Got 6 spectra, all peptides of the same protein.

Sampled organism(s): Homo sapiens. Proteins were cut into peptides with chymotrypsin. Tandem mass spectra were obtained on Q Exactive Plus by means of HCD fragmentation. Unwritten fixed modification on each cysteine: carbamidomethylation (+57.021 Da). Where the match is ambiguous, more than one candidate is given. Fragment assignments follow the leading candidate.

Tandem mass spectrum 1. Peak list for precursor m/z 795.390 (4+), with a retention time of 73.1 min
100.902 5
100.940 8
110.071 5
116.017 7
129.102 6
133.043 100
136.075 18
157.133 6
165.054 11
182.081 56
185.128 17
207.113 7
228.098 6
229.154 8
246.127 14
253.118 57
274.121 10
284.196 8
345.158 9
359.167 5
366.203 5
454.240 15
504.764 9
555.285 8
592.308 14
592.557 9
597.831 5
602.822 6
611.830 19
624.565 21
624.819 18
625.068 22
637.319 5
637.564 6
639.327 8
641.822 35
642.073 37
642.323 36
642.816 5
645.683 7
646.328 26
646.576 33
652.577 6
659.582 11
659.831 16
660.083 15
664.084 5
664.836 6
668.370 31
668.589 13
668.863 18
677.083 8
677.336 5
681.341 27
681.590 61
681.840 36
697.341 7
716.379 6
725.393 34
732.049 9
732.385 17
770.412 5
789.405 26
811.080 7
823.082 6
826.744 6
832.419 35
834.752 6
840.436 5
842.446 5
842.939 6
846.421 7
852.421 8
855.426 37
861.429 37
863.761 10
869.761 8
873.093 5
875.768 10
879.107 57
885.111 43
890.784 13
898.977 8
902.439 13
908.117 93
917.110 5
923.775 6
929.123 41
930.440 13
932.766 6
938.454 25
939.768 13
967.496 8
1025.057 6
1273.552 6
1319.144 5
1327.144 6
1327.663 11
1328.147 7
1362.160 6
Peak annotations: 182.081 [y1+] | 253.118 [y2+] | 366.203 [y3+] | 359.167 [b3+] | 770.412 [b7+] | 454.240 [b8++] | 504.764 [b9++] | 555.285 [b10++] | 611.830 [b11++] | 668.370 [b12++] | 725.393 [b13++] | 842.446 [b15++] | 732.049 [b19+++] | 789.405 [b21+++] | 832.419 [b22+++] | 861.429 [b23+++] | 885.111 [b24+++] | 938.454 [b25+++] | 602.822 [b11-H2O++] | 345.158 [int ACI] | 110.071 [immonium H] | 133.043 [immonium C(cam)] | 136.075 [immonium Y] | 732.385 [b19+++ isotope]
Best match: SRN[Deamidated]SKPVHTTILNPHIHLM[Oxidation]GDESACIAY (high) or SR[Deamidated]NSKPVHTTILNPHIHLM[Oxidation]GDESACIAY (very low)
Same sequence; the site is what is uncertain.

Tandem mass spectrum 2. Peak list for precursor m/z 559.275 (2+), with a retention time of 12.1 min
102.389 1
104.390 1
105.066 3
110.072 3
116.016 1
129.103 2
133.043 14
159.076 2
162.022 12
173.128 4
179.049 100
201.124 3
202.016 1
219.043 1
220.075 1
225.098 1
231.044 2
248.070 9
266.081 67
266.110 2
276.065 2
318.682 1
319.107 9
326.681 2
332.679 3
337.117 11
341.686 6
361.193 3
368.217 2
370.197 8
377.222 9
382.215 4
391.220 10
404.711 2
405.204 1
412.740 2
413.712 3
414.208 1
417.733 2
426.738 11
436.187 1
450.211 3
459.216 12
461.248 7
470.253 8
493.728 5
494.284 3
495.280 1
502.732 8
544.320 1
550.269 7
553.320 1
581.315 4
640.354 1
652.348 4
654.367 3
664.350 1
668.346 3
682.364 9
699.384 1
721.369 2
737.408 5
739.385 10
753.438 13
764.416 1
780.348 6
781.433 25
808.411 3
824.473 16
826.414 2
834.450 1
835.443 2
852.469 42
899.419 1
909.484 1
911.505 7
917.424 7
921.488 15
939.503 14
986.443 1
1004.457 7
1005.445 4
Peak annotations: 179.049 [y1+] | 266.081 [y2+] | 337.117 [y3+] | 436.187 [y4+] | 917.424 [y8+] | 459.216 [y8++] | 1004.457 [y9+] | 502.732 [y9++] | 201.124 [b2+] | 494.284 [b4+] | 581.315 [b5+] | 682.364 [b6+] | 341.686 [b6++] | 781.433 [b7+] | 391.220 [b7++] | 852.469 [b8+] | 426.738 [b8++] | 939.503 [b9+] | 470.253 [b9++] | 248.070 [y2-H2O+] | 319.107 [y3-H2O+] | 899.419 [y8-H2O+] | 450.211 [y8-H2O++] | 986.443 [y9-H2O+] | 493.728 [y9-H2O++] | 664.350 [b6-H2O+] | 332.679 [b6-H2O++] | 382.215 [b7-H2O++] | 835.443 [b8-NH3+] | 417.733 [b8-H2O++] | 921.488 [b9-H2O+] | 461.248 [b9-H2O++] | 173.128 [a2+] | 553.320 [a5+] | 654.367 [a6+] | 753.438 [a7+] | 824.473 [a8+] | 911.505 [a9+] | 550.269 [parent-H2O++] | 159.076 [int AS] | 225.098 [int SH] | 110.072 [immonium H] | 133.043 [immonium C(cam)]
Best match: ISHRSTVASC (very high)

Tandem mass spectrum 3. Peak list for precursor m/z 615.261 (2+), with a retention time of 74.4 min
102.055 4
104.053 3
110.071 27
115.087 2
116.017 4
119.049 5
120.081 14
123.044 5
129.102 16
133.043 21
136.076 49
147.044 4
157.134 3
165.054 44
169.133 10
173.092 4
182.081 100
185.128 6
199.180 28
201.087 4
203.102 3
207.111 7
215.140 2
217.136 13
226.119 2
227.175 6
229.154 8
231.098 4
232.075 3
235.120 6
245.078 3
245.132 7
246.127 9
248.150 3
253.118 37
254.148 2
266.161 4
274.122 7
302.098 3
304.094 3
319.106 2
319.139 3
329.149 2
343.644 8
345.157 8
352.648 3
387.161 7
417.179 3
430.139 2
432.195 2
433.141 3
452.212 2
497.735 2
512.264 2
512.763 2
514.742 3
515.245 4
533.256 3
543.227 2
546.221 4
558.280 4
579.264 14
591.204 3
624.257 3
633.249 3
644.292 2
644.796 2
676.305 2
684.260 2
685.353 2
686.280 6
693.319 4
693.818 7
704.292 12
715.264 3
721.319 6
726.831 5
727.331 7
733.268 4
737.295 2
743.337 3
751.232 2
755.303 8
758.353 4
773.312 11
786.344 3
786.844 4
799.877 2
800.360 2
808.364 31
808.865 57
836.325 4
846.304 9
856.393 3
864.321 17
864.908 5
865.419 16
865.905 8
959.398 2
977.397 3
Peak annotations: 182.081 [y1+] | 253.118 [y2+] | 245.132 [b2+] | 417.179 [b4+] | 546.221 [b5+] | 633.249 [b6+] | 704.292 [b7+] | 864.321 [b8+] | 977.397 [b9+] | 686.280 [b7-H2O+] | 846.304 [b8-H2O+] | 959.398 [b9-H2O+] | 217.136 [a2+] | 836.325 [a8+] | 302.098 [int GDE] | 304.094 [int MGD] | 319.106 [int SAC] | 345.157 [int ACI] | 433.141 [int MGDE] | 102.055 [immonium E] | 104.053 [immonium M] | 133.043 [immonium C(cam)] | 136.076 [immonium Y]
Best match: LMGDESACIAY (very high)

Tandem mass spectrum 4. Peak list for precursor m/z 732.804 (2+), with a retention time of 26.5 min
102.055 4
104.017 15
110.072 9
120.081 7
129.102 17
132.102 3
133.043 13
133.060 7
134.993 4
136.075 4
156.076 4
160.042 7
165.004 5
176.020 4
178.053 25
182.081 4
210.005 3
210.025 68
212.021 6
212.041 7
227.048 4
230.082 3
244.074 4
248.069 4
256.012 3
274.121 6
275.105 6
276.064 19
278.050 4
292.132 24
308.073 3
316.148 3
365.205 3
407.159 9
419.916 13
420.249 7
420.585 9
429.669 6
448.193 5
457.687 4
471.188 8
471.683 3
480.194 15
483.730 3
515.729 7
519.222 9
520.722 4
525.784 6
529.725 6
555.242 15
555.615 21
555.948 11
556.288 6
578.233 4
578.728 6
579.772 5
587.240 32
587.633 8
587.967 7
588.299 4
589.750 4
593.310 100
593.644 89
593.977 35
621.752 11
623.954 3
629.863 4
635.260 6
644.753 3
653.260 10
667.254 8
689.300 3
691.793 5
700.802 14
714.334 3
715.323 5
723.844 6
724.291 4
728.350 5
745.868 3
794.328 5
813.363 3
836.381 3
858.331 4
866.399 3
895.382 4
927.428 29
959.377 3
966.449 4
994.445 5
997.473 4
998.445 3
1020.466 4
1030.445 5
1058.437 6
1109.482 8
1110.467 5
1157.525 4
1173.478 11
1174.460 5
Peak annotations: 132.102 [y1+] | 292.132 [y2+] | 407.159 [y3+] | 1020.466 [y8+] | 1157.525 [y9+] | 308.073 [b2+] | 858.331 [b6+] | 429.669 [b6++] | 959.377 [b7+] | 480.194 [b7++] | 1058.437 [b8+] | 529.725 [b8++] | 1173.478 [b9+] | 587.240 [b9++] | 667.254 [b10++] | 274.121 [y2-H2O+] | 244.074 [b2-CH4SO+] | 794.328 [b6-CH4SO+] | 895.382 [b7-CH4SO+] | 471.188 [b7-H2O++] | 471.683 [b7-NH3++] | 994.445 [b8-CH4SO+] | 520.722 [b8-H2O++] | 1109.482 [b9-CH4SO+] | 578.233 [b9-H2O++] | 578.728 [b9-NH3++] | 133.043 [a1+] | 1030.445 [a8+] | 700.802 [parent-CH4SO++] | 724.291 [parent-NH3++] | 102.055 [immonium E] | 110.072 [immonium H]
Best match: CM[Oxidation]HRQETVDCL (very high)

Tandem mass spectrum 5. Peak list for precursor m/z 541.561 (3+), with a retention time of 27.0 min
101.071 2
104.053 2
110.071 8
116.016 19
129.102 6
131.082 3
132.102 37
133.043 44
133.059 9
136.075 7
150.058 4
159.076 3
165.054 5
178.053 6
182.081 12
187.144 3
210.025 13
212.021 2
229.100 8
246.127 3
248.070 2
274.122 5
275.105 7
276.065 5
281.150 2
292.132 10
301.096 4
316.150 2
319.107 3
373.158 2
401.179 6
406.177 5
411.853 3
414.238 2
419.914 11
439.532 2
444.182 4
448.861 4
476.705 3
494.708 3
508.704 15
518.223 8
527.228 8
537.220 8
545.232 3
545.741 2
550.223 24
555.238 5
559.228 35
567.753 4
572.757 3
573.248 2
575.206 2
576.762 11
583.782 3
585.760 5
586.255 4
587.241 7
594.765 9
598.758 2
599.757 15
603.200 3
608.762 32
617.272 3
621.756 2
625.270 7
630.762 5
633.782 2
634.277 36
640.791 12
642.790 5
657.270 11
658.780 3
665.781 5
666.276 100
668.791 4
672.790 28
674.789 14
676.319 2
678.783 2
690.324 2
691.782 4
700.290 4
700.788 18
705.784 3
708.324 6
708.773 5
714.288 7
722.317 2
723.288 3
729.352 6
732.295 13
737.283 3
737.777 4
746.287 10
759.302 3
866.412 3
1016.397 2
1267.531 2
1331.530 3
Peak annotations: 132.102 [y1+] | 292.132 [y2+] | 159.076 [b2+] | 319.107 [b3+] | 603.200 [b5+] | 759.302 [b6+] | 444.182 [b7++] | 1016.397 [b8+] | 508.704 [b8++] | 559.228 [b9++] | 608.762 [b10++] | 666.276 [b11++] | 746.287 [b12++] | 274.122 [y2-H2O+] | 301.096 [b3-H2O+] | 550.223 [b9-H2O++] | 599.757 [b10-H2O++] | 657.270 [b11-H2O++] | 737.283 [b12-H2O++] | 737.777 [b12-NH3++] | 131.082 [a2+] | 575.206 [a5+] | 316.150 [int TVD] | 101.071 [immonium Q] | 104.053 [immonium M] | 110.071 [immonium H] | 133.043 [immonium C(cam)]
Best match: ASCM[Oxidation]HRQETVDCL (very high)

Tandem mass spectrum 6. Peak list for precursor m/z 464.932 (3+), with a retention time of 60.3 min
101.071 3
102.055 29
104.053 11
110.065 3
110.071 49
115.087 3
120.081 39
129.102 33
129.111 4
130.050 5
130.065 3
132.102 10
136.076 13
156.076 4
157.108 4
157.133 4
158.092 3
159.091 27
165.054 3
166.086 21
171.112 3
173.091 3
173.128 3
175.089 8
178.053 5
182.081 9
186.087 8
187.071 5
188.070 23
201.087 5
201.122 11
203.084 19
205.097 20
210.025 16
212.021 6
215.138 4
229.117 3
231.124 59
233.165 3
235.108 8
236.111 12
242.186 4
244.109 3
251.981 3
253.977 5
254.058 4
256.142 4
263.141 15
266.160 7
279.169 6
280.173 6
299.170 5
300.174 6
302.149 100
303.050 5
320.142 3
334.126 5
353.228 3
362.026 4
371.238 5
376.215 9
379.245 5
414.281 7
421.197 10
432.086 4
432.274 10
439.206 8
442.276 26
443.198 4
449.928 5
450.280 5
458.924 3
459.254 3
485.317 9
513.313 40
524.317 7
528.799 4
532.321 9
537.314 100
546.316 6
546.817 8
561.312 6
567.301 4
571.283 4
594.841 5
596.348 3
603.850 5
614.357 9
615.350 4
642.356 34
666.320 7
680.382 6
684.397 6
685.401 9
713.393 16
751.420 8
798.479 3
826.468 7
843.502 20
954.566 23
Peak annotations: 205.097 [y1+] | 302.149 [y2+] | 439.206 [y3+] | 567.301 [y4+] | 680.382 [y5+] | 751.420 [y6+] | 376.215 [y6++] | 371.238 [b3+] | 442.276 [b4+] | 513.313 [b5+] | 642.356 [b6+] | 713.393 [b7+] | 826.468 [b8+] | 954.566 [b9+] | 546.316 [b10++] | 594.841 [b11++] | 421.197 [y3-H2O+] | 353.228 [b3-H2O+] | 537.314 [b10-H2O++] | 129.111 [a1+] | 414.281 [a4+] | 485.317 [a5+] | 614.357 [a6+] | 798.479 [a8+] | 458.924 [parent-H2O+++] | 459.254 [parent-NH3+++] | 173.091 [int TA] | 201.087 [int AE] | 215.138 [int IT] | 242.186 [int LK] | 266.160 [int KH] | 379.245 [int LKH] | 450.280 [int ALKH] | 102.055 [immonium E] | 110.071 [immonium H] | 159.091 [immonium W] | 546.817 [b10++ isotope]
Best match: RITAAEALKHPW (high)

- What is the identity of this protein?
  Calcium/calmodulin-dependent protein kinase type II subunit alpha (CAMK2A, Q9UQM7).

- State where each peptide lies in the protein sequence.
  RITAAEALKHPW (259-270), ISHRSTVASC (271-280), ASCMHRQETVDCL (278-290), CMHRQETVDCL (280-290), SRNSKPVHTTILNPHIHLMGDESACIAY (404-431), LMGDESACIAY (421-431).

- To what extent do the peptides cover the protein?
  Covered: 60 of 478 residues = 13%.